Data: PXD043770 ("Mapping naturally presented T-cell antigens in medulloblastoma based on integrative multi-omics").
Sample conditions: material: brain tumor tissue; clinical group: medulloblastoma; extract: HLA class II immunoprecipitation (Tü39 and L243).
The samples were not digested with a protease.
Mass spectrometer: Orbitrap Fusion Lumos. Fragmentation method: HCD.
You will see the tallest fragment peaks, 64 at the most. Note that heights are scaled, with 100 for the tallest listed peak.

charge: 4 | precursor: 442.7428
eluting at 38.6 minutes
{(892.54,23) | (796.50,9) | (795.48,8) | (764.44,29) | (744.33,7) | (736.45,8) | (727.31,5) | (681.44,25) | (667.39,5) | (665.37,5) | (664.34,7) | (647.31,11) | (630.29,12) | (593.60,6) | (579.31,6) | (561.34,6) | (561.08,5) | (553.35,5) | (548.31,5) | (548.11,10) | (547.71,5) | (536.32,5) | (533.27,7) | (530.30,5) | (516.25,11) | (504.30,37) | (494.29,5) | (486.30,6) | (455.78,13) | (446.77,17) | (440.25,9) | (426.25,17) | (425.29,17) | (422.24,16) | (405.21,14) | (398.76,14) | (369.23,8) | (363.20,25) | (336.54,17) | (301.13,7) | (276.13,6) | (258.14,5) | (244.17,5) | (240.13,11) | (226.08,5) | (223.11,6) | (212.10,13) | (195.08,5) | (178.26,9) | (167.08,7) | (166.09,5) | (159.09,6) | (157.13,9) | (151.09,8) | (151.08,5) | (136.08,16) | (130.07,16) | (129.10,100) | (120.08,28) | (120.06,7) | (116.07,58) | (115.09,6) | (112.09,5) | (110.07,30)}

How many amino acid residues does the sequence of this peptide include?
It has 15 residues.

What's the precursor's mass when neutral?
1766.942 Da. Working: subtract the proton mass 1.00728 from the m/z, then multiply by 4.

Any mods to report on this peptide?
No reportable modification.

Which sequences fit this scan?
KEFQNNPNPRSLVKP
Conf.: almost certain
Next best: -

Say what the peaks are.
- immonium R-NH3, 112.09
- y1, 116.07
- immonium F, 120.08
- b2-H2O, 240.13
- y2, 244.17
- b2, 258.14
- y9(3+), 336.54
- y7(2+), 398.76
- b3, 405.21
- y8-H2O(2+), 446.77
- y8(2+), 455.78
- y9(2+), 504.30
- b4-NH3, 516.25
- b4, 533.27
- internal PRSLV, 553.35
- b5-NH3, 630.29
- b5, 647.31
- internal PNPRSL, 665.37
- y6-H2O, 681.44
- b6-NH3, 744.33
- y7, 796.50
- y8-H2O, 892.54

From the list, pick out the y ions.
y1, y2, y7, y8 and y9.

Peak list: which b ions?
b2, b3, b4 and b5.